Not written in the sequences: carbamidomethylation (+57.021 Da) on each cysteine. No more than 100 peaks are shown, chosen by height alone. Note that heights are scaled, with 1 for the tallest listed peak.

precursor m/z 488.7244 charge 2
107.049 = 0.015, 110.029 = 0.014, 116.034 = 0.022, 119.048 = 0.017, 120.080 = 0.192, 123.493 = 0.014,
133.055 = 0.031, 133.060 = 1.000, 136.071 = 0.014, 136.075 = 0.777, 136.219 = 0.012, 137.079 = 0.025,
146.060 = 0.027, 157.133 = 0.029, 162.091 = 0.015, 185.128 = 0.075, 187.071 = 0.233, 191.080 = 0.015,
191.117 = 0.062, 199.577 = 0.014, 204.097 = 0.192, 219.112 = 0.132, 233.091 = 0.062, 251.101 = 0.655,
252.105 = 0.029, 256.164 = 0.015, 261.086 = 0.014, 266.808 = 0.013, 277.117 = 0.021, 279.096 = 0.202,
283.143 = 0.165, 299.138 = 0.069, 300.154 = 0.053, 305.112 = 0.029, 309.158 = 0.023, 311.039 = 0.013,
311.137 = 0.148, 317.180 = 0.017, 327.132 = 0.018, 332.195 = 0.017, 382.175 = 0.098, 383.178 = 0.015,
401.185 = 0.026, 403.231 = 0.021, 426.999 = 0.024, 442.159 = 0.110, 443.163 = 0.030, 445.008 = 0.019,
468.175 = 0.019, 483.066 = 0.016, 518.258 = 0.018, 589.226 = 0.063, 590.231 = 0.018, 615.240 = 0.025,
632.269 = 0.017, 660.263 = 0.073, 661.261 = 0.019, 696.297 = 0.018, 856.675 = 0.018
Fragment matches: y1 133.060, y2 204.097, y3 317.180, b2 279.096, b3 442.159, b4 589.226, b5 660.263, y1-NH3 116.034, y2-NH3 187.071, y3-NH3 300.154, y5-NH3 518.258, b2-H2O 261.086, a2 251.101, a5 632.269, int. AL-CO 157.133, int. AL 185.128, int. FA-CO 191.117, int. FA 219.112, int. ALA 256.164, int. YF-CO 283.143, int. YY-CO 299.138, int. YF 311.137, int. YY 327.132, int. FAL 332.195, int. YFA 382.175, int. FALA 403.231, imm(F) 120.080, imm(Y) 136.075, imm(Y) isotope 137.079, a2 isotope 252.105, int. YFA isotope 383.178, b3 isotope 443.163, b4 isotope 590.231, b5 isotope 661.261
Matches:
#1 DYYFALAN (very high)
Modifications: none
Elemental formula: C47H61N9O14
Theoretical neutral mass: 975.4338 Da
Precursor mass error: +0.5 ppm
Protein's organism: Brugia malayi
Precursor neutral mass: 975.434 Da
Termini: one end was not made by the enzyme

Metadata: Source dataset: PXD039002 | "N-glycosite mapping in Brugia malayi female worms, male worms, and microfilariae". The specimen is from Brugia malayi. Peptides were generated by digestion with trypsin. Tandem mass spectra were obtained on Q Exactive by means of HCD fragmentation.